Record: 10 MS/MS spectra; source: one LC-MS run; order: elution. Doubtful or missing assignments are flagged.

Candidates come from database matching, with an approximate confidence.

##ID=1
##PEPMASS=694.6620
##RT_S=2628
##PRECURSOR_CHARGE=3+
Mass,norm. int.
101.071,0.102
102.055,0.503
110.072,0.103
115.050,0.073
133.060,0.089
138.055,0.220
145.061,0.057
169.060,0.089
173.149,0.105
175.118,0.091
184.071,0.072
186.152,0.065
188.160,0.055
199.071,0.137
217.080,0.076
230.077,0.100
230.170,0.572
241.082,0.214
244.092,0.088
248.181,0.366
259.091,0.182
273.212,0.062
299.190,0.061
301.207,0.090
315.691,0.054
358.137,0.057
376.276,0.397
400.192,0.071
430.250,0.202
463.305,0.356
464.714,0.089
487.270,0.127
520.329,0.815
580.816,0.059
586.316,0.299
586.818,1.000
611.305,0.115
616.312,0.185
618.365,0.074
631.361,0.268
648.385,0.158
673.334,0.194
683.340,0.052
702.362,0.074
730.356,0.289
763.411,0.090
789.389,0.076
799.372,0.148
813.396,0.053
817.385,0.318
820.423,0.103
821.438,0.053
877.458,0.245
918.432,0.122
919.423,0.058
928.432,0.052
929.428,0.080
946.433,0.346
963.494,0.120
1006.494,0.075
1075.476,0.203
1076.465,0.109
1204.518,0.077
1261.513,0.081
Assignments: 376.276 y(1) | 463.305 y(2) | 520.329 y(3) | 648.385 y(4) | 763.411 y(5) | 820.423 y(6) | 877.458 y(7) | 1006.494 y(8) | 301.207 b(1) | 430.250 b(2) | 487.270 b(3) | 616.312 b(4) | 673.334 b(5) | 730.356 b(6) | 817.385 b(7) | 946.433 b(8) | 1075.476 b(9) | 1204.518 b(10) | 631.361 y(4)-NH3 | 315.691 y(4)-H2O^2+ | 799.372 b(7)-H2O | 928.432 b(8)-H2O | 273.212 a(1) | 702.362 a(6) | 789.389 a(7) | 918.432 a(8) | 115.050 GG internal | 145.061 GS internal | 199.071 SE-H2O internal | 217.080 SE internal | 230.077 GGD internal | 241.082 EE-H2O internal | 244.092 DQ internal | 259.091 EE internal | 358.137 GGDQ internal | 101.071 Q immonium | 102.055 E immonium | 230.170 cleaved tag | 929.428 b(8)-H2O isotope
Candidate sequences:
#1 (+229.16)-AEGEGGSEEEGGDQGSK(+229.16) as its M+1 isotope (confidence 99%)
Bond coverage: 16 of 16
Protein: Neurofilament medium chain (NEFM, A0A8C0T9J8)
Taxon: Canis lupus

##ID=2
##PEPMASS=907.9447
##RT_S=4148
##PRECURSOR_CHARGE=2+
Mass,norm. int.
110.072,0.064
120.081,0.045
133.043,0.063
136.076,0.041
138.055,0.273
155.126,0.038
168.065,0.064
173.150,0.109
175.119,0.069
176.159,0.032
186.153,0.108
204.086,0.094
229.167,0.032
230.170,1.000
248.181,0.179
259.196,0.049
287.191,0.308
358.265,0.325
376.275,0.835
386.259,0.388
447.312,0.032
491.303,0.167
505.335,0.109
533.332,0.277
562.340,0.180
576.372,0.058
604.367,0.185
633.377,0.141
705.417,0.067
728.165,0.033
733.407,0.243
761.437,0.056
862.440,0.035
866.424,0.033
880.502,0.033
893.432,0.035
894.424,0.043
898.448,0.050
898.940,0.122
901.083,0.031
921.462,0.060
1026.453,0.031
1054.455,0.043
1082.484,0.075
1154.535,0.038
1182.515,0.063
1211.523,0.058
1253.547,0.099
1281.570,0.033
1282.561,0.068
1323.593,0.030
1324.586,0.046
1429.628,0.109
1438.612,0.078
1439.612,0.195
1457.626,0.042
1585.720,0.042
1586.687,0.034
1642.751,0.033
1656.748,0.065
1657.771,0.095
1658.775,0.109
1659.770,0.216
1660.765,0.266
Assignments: 376.275 y(1) | 491.303 y(2) | 562.340 y(3) | 633.377 y(4) | 1082.484 y(7) | 1211.523 y(8) | 1282.561 y(9) | 1429.628 y(10) | 287.191 b(1) | 386.259 b(2) | 533.332 b(3) | 604.367 b(4) | 733.407 b(5) | 893.432 b(6) | 1182.515 b(8) | 1253.547 b(9) | 1324.586 b(10) | 1439.612 b(11) | 259.196 a(1) | 358.265 a(2) | 505.335 a(3) | 576.372 a(4) | 705.417 a(5) | 898.940 precursor-H2O^2+ | 120.081 F immonium | 133.043 C(cam) immonium | 230.170 cleaved tag
Candidate sequences:
#1 (+229.16)-GVFAEC(+57.02)C(+57.02)Q(+0.98)AADK(+229.16) (confidence 90%)
Error: +0.2 ppm
Bond coverage: 10 of 11
Protein: Albumin (ALB, P49822)
Taxon: Canis lupus

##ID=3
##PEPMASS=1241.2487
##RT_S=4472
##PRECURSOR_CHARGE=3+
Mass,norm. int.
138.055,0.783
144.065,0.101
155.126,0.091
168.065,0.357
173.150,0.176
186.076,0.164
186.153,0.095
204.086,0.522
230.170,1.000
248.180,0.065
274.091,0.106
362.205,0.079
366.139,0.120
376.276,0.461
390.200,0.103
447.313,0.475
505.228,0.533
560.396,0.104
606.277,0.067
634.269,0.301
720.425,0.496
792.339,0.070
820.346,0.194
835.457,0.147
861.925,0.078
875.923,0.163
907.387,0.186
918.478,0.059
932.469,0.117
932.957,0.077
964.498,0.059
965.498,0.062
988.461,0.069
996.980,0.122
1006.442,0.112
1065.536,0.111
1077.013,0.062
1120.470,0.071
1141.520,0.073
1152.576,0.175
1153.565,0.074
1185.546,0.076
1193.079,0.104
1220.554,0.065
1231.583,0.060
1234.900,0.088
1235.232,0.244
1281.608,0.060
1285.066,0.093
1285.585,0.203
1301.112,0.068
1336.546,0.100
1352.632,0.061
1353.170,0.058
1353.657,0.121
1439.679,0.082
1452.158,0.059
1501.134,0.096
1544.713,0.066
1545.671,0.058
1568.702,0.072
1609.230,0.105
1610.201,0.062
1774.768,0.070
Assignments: 376.276 y(1) | 447.313 y(2) | 560.396 y(3) | 720.425 y(4) | 835.457 y(5) | 964.498 y(6) | 1065.536 y(7) | 1152.576 y(8) | 1281.608 y(9) | 1352.632 y(10) | 1439.679 y(11) | 1568.702 y(12) | 1193.079 y(17)^2+ | 1301.112 y(19)^2+ | 390.200 b(1) | 505.228 b(2) | 634.269 b(3) | 820.346 b(4) | 907.387 b(5) | 1006.442 b(6) | 1120.470 b(7) | 1336.546 b(9) | 875.923 b(11)^2+ | 932.469 b(12)^2+ | 996.980 b(13)^2+ | 1077.013 b(14)^2+ | 1141.520 b(15)^2+ | 1220.554 b(17)^2+ | 1285.066 b(18)^2+ | 1501.134 b(22)^2+ | 988.461 b(13)-NH3^2+ | 362.205 a(1) | 606.277 a(3) | 1234.900 precursor-H2O^3+ | 1235.232 precursor-NH3^3+ | 230.170 cleaved tag | 965.498 y(6) isotope
Candidate sequences:
#1 (+229.16)-C(+57.02)DEWSVNSEGK(+229.16)IEC(+57.02)ESAESTEDC(+57.02)IAK(+229.16) as its M+1 isotope (confidence 99%)
Bond coverage: 23 of 25

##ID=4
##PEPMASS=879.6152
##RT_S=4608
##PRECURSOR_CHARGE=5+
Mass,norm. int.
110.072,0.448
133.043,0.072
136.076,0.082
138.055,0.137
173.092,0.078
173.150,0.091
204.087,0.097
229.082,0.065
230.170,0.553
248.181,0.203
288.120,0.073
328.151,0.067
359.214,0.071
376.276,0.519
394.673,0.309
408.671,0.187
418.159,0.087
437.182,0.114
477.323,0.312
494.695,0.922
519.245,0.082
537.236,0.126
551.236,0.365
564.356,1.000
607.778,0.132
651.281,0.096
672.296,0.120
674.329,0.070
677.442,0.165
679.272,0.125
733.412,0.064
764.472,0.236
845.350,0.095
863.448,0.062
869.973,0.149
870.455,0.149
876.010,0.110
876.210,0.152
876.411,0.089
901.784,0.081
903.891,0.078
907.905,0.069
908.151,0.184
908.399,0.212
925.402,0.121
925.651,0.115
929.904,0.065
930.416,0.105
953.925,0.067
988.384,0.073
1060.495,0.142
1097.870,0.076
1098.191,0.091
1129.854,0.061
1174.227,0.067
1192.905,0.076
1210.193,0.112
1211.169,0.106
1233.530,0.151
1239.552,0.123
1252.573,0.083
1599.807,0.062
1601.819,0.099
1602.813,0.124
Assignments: 376.276 y(1) | 477.323 y(2) | 564.356 y(3) | 677.442 y(4) | 764.472 y(5) | 863.448 y(18)^3+ | 901.784 y(19)^3+ | 1097.870 y(24)^3+ | 1192.905 y(27)^3+ | 359.214 b(1) | 519.245 b(2) | 679.272 b(3) | 408.671 b(4)^2+ | 437.182 b(5)^2+ | 988.384 b(6) | 494.695 b(6)^2+ | 551.236 b(7)^2+ | 607.778 b(8)^2+ | 672.296 b(9)^2+ | 845.350 b(12)^2+ | 1210.193 b(26)^3+ | 651.281 a(3) | 110.072 H immonium | 133.043 C(cam) immonium | 136.076 Y immonium | 230.170 cleaved tag
Candidate sequences:
#1 (+229.16)-EC(+57.02)C(+57.02)HGDLLEC(+57.02)ADDRADLAK(+229.16)YMC(+57.02)ENQDSISTK(+229.16) as its M+2 isotope (confidence 95%)
Bond coverage: 16 of 30
Protein: Albumin (ALB, P49822)
Taxon: Canis lupus

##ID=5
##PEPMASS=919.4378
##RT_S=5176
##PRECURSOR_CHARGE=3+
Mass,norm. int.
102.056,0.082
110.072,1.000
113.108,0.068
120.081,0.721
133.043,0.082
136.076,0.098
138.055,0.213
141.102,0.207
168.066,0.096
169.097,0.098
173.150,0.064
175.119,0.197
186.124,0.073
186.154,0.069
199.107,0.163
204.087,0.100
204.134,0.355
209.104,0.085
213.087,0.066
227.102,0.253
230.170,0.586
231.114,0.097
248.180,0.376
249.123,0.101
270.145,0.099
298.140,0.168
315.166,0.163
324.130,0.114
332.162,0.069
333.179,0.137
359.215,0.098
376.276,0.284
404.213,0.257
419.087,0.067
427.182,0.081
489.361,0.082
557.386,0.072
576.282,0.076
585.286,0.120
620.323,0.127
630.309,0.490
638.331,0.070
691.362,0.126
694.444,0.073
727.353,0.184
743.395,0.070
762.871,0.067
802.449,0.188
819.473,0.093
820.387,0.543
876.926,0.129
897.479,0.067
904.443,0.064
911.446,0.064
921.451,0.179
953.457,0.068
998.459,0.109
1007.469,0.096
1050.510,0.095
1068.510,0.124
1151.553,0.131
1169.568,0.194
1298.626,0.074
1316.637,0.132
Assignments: 376.276 y(1) | 359.215 b(1) | 620.323 b(3) | 691.362 b(4) | 921.451 b(6) | 1068.510 b(7) | 1169.568 b(8) | 1316.637 b(9) | 727.353 b(10)^2+ | 762.871 b(11)^2+ | 876.926 b(13)^2+ | 1007.469 b(15)^2+ | 1050.510 b(7)-H2O | 1151.553 b(8)-H2O | 1298.626 b(9)-H2O | 998.459 b(15)-H2O^2+ | 209.104 HA internal | 231.114 TF-H2O internal | 249.123 TF internal | 324.130 HAD internal | 102.056 E immonium | 110.072 H immonium | 120.081 F immonium | 133.043 C(cam) immonium | 230.170 cleaved tag
Candidate sequences:
#1 (+229.16)-EFNAETFTFHADIC(+57.02)TLSEK(+229.16) with a calcium ion in place of two protons (+37.947 Da); the site is not settled (confidence 90%)
Protein: Albumin (ALB, P02768)
Taxon: Homo sapiens

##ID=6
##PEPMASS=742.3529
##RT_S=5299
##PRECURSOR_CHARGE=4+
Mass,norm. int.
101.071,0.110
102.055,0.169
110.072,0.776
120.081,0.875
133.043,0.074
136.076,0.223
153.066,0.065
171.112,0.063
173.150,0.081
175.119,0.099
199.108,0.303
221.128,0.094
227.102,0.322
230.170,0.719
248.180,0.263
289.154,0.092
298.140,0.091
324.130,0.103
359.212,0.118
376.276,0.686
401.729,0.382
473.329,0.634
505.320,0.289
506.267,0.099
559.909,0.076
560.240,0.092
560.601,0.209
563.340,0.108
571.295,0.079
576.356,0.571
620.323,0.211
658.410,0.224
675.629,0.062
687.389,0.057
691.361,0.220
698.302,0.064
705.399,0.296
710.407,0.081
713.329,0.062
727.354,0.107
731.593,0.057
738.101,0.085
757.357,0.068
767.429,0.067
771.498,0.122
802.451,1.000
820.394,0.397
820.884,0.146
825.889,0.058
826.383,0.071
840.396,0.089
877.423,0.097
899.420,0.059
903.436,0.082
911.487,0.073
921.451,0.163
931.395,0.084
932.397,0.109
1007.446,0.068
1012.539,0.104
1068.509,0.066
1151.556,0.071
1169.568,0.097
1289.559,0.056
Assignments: no ion series assigned
Candidate sequences: unidentified

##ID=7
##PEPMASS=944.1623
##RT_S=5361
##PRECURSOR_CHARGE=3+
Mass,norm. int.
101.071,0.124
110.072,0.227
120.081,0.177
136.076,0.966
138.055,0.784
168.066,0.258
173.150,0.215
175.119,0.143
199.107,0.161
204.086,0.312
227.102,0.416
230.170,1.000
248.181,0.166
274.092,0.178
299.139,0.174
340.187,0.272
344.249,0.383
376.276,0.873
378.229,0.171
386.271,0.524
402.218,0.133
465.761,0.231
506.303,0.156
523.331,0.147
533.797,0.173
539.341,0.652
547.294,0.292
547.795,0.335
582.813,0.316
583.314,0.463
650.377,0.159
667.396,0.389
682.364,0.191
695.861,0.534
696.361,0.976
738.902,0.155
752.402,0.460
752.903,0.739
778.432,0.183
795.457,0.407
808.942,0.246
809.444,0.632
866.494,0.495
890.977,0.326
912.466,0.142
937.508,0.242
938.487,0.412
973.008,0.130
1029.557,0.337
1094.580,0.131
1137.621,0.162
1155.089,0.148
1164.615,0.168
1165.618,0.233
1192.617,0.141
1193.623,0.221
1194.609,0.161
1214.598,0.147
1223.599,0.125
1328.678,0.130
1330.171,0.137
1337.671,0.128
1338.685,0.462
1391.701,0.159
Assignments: no ion series assigned
Candidate sequences: no confident match

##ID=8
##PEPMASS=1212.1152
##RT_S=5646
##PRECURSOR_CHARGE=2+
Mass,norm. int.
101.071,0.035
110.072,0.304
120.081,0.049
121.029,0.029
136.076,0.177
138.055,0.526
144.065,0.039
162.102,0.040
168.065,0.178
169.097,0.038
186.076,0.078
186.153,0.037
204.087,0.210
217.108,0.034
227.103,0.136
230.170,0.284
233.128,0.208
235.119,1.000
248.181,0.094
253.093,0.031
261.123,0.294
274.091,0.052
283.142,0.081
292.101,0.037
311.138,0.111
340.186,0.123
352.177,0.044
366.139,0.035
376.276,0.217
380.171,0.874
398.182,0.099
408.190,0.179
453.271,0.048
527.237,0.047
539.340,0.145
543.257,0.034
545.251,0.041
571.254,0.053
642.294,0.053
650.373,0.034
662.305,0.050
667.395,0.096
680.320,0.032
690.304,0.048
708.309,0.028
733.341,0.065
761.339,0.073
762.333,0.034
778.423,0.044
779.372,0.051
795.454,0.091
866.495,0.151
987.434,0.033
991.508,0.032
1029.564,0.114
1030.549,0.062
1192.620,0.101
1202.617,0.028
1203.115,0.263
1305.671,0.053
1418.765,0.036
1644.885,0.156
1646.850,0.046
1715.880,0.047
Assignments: 376.276 y(1) | 539.340 y(2) | 667.395 y(3) | 795.454 y(4) | 866.495 y(5) | 1029.564 y(6) | 1192.620 y(7) | 1644.885 y(11) | 235.119 b(2) | 398.182 b(3) | 545.251 b(4) | 708.309 b(5) | 779.372 b(12)^2+ | 650.373 y(3)-NH3 | 778.423 y(4)-NH3 | 217.108 b(2)-H2O | 380.171 b(3)-H2O | 527.237 b(4)-H2O | 690.304 b(5)-H2O | 761.339 b(6)-H2O | 987.434 b(8)-H2O | 680.320 a(5) | 1203.115 precursor-H2O^2+ | 169.097 AP internal | 227.103 PE internal | 233.128 PY-CO internal | 261.123 PY internal | 283.142 YF-CO internal | 311.138 YF internal | 340.186 PEL internal | 408.190 PYF internal | 453.271 PELL internal | 571.254 PYFY internal | 642.294 PYFYA internal | 101.071 Q immonium | 110.072 H immonium | 120.081 F immonium | 136.076 Y immonium | 230.170 cleaved tag
Candidate sequences:
#1 HPYFYAPELLYYAQQYK(+229.16) (confidence 99%)
Error: -1.7 ppm
Bond coverage: 12 of 16
Protein: Albumin (ALB, P49822)
Taxon: Canis lupus

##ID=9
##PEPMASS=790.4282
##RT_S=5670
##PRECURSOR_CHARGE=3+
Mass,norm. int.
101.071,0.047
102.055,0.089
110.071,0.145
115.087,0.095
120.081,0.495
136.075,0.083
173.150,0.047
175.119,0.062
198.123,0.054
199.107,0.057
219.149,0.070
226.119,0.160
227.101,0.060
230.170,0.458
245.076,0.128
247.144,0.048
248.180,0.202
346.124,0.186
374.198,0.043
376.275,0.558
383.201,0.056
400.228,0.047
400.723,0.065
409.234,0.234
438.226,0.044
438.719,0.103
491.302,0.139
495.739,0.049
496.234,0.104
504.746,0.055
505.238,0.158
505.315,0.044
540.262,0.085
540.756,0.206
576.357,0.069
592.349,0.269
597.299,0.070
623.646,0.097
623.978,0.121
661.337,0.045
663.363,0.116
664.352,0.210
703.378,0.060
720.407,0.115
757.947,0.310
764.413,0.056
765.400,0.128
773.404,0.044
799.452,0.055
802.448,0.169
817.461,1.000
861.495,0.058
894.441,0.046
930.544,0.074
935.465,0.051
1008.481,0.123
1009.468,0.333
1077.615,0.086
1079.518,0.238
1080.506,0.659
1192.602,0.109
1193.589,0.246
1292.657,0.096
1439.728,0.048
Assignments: 376.275 y(1) | 491.302 y(2) | 592.349 y(3) | 720.407 y(4) | 817.461 y(5) | 409.234 y(5)^2+ | 930.544 y(6) | 1077.615 y(7) | 664.352 b(4) | 765.400 b(5) | 894.441 b(6) | 1009.468 b(7) | 1080.506 b(8) | 1193.589 b(9) | 1292.657 b(10) | 1439.728 b(11) | 703.378 y(4)-NH3 | 799.452 y(5)-H2O | 400.228 y(5)-H2O^2+ | 400.723 y(5)-NH3^2+ | 198.123 PQ-CO internal | 219.149 VF-CO internal | 226.119 PQ internal | 245.076 ED internal | 247.144 VF internal | 346.124 TED internal | 101.071 Q immonium | 102.055 E immonium | 120.081 F immonium | 230.170 cleaved tag
Candidate sequences:
#1 (+229.16)-TQ(+0.98)GFTEDAIVFLPQTDK(+229.16) (confidence 95%)
Error: +2.5 ppm
Bond coverage: 13 of 16

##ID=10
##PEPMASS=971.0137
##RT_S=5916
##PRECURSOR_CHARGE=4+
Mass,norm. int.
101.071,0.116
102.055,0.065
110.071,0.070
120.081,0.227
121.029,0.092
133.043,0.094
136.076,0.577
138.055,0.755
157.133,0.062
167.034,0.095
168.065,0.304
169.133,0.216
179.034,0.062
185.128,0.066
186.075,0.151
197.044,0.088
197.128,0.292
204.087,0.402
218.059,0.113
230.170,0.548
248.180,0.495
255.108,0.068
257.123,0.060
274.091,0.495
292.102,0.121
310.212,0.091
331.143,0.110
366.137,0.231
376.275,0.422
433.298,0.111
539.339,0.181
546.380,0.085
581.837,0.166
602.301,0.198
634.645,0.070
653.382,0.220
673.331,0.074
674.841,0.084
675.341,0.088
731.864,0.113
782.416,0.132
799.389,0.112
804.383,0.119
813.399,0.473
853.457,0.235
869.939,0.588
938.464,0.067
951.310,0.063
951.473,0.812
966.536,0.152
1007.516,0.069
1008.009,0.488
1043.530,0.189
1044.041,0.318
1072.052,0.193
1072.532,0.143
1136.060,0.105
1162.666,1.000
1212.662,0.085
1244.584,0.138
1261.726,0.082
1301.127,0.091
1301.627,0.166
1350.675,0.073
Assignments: 376.275 y(1) | 539.339 y(2) | 653.382 y(3) | 782.416 y(4) | 853.457 y(5) | 966.536 y(6) | 1162.666 y(8) | 581.837 y(8)^2+ | 1261.726 y(9) | 602.301 b(4) | 673.331 b(5) | 310.212 LVP internal | 331.143 C(+57.02)GL internal | 102.055 E immonium | 133.043 C(cam) immonium | 136.076 Y immonium | 230.170 cleaved tag
Candidate sequences:
#1 (+229.16)-GEADAM(+15.99)SLDGGYLYIAGK(+229.16)C(+57.02)GLVPVLAENYK(+229.16) as its M+3 isotope (confidence 90%)
Bond coverage: 10 of 29
Protein: Serotransferrin (TF, Q29443)
Taxon: Bos taurus

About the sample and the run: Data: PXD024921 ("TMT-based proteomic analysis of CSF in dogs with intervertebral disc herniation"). The sample was prepared from Canis lupus familiaris. The study profiles cerebrospinal fluid proteins in dogs with intervertebral disc herniation and in healthy control dogs, to find disease-related proteins and pathways. Nine affected and six healthy dogs were labelled with TMT 10-plex across two multiplexed experiments, each including a pooled internal standard. Metabolomics was done separately. Conditions of this sample: material: cerebrospinal fluid; multiplexed groups: intervertebral disc herniation and healthy control, with pooled internal standard. Proteolysis was carried out with trypsin. Instrument | Q Exactive Plus.